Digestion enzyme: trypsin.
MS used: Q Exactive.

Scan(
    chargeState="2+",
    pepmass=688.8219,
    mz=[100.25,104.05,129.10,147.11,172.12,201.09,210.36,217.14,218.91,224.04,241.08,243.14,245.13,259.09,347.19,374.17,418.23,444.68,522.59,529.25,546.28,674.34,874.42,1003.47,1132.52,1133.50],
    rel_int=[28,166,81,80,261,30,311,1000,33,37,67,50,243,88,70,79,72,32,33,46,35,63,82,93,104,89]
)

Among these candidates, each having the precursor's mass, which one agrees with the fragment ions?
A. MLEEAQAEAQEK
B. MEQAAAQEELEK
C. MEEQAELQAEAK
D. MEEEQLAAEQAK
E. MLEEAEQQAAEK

MLEEAEQQAAEK, choice E.

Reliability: 99%
Explained peaks:
| m/z | ion |
|---|---|
| 147.11 | y1 |
| 347.19 | y3 |
| 418.23 | y4 |
| 546.28 | y5 |
| 674.34 | y6 |
| 874.42 | y8 |
| 1003.47 | y9 |
| 1132.52 | y10 |
| 245.13 | b2 |
| 374.17 | b3 |
| 129.10 | y1-H2O |
| 217.14 | a2 |
| 201.09 | EA internal |
| 241.08 | EE-H2O internal |
| 243.14 | LE internal |
| 259.09 | EE internal |
| 104.05 | M immonium |